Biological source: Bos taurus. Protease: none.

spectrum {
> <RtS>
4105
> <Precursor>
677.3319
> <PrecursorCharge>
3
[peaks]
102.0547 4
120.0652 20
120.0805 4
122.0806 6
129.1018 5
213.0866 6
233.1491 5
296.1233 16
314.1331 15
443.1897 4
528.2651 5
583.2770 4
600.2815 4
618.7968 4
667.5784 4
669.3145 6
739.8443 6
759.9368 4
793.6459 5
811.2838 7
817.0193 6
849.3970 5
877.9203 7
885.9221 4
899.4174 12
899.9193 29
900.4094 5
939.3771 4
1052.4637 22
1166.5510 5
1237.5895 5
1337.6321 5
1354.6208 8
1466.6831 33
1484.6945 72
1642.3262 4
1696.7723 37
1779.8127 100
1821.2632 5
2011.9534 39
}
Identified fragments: y1 +T 120.0652, y2 +L 233.1491, b8 811.2838, b9 +K 939.3771, b10 +L 1052.4637, b11²⁺ +I 583.2770, b12²⁺ +A 618.7968, b13 +T 1337.6321, b13²⁺ 669.3145, b14 +F 1484.6945, b16 +PD 1696.7723, b17²⁺ +T 899.4174, y1-H2O 102.0547, y5-H2O 528.2651, b14-H2O 1466.6831, b17-H2O 1779.8127, int PD 213.0866, int PDT-H2O 296.1233, int PDT 314.1331, Imm-F 120.0805
Candidate peptides: {"DGDDAHEAKLIATFPDTLT": "99%"}
Chemical formula: C88H136N22O33
Calculated mass: 2028.9640 Da
Intensity explained: 70%
From protein: Integrin alpha-6 (ITGA6, E1BFQ6)
Position in protein: 730-748
Organism: Bos taurus